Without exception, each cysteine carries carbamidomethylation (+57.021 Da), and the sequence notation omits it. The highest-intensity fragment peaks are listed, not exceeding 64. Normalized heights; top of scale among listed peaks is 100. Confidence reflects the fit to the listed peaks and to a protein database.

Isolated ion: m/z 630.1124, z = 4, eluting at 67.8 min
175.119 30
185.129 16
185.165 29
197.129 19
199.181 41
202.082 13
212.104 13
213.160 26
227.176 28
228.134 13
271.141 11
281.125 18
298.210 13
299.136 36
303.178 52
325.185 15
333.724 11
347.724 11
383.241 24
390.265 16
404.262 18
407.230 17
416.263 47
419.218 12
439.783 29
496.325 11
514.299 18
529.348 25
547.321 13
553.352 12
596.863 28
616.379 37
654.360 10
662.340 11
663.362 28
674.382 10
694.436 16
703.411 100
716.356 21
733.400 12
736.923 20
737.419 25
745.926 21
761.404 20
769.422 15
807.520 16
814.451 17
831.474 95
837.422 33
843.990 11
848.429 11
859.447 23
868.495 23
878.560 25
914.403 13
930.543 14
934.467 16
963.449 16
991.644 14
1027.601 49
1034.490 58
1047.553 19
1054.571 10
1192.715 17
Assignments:
m/z 175.119: y1
m/z 185.129: AL internal
m/z 197.129: PV internal
m/z 202.082: NS internal
m/z 212.104: PGG internal
m/z 228.134: LN internal
m/z 281.125: NSP-18 internal
m/z 299.136: NSP internal
m/z 303.178: y3
m/z 325.185: PVQ internal
m/z 347.724: b7(2+)
m/z 404.262: b8(2+)
m/z 407.230: y8-18(2+)
m/z 416.263: y4
m/z 439.783: b9(2+)
m/z 496.325: b10(2+)
m/z 514.299: y10(2+)
m/z 529.348: y5
m/z 553.352: b11(2+)
m/z 596.863: b12(2+)
m/z 616.379: y6
m/z 654.360: y14-18(2+)
m/z 663.362: y14(2+)
m/z 694.436: b7
m/z 703.411: y7
m/z 736.923: b16-18(2+)
m/z 737.419: b16-17(2+)
m/z 745.926: b16(2+)
m/z 807.520: b8
m/z 814.451: y8-17
m/z 831.474: y8
m/z 843.990: b18(2+)
m/z 878.560: b9
m/z 930.543: y9
m/z 991.644: b10
m/z 1027.601: y10
m/z 1192.715: b12
ID: RKPAAVALALNSPGGSPVQSSLIGAR, 99%
Modified residues: none
Molecular formula: C109H189N35O33
Calculated mass: 2516.4187 Da
Share of listed intensity explained: 64%
Bonds covered: 15 of 25
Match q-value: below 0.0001
Protein match: Peptidase S49 (Pden_2309, A1B4F6)
Residues: 47-72
Protein's organism: Paracoccus denitrificans
Measured neutral mass: 2516.420 Da
Likely also present: ILADDWTAVTR (2+), giving b2 227.176, y5 547.321, y6 733.400, y7 848.429, y8 963.449, y9 1034.490

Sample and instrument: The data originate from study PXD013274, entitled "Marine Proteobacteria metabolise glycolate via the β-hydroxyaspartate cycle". Taxon: Paracoccus denitrificans PD1222. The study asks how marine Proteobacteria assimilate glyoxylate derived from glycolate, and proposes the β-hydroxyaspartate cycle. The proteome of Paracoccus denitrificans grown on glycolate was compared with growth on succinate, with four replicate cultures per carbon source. Recorded for this sample: strain: PD1222; material: cells; time: mid-exponential phase; extract: SDS lysate, tryptic peptides (SP3). Proteolysis: trypsin. Instrument for these spectra: Q Exactive.